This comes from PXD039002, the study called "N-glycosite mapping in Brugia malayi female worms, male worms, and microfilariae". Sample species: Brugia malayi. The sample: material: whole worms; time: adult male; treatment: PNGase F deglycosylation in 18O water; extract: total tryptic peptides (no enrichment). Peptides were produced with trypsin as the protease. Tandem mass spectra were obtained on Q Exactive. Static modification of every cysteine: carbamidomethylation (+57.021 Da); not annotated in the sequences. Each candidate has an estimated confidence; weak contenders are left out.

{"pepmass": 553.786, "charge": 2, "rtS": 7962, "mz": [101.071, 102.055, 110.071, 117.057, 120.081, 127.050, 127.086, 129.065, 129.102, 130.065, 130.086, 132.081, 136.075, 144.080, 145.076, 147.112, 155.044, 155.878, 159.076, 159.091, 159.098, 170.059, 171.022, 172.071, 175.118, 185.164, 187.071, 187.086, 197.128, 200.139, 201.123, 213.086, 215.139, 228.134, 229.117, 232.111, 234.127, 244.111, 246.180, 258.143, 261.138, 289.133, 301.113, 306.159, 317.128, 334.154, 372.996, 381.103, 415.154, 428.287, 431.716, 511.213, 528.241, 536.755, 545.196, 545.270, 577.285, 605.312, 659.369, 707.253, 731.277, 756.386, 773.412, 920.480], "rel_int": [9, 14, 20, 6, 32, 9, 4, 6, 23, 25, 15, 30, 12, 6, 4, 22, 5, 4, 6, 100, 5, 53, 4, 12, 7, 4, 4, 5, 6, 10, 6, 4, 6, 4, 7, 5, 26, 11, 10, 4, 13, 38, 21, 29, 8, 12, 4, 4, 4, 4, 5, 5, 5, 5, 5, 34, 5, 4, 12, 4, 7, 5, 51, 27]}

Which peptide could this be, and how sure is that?
WFNGENIVK
How sure: almost certain
Other possibilities: none

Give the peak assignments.
y1 147.112, y2 246.180, y6 659.369, y7 773.412, y8 920.480, b2 334.154, y1-H2O 129.102, y1-NH3 130.086, y7-NH3 756.386, b6-NH3 731.277, a2 306.159, precursor-NH3 2+ 545.270, internal GE-CO 159.076, internal NG 172.071, internal GE 187.071, internal NI-CO 200.139, internal NI 228.134, internal NGE 301.113, internal NGEN 415.154, immonium E 102.055, immonium F 120.081, immonium W 159.091

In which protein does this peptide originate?
Immunoglobulin I-set domain containing protein (Bm2092, A0A4E9FFJ6), residues 3487 to 3495 (other genes whose proteins hold it: 2).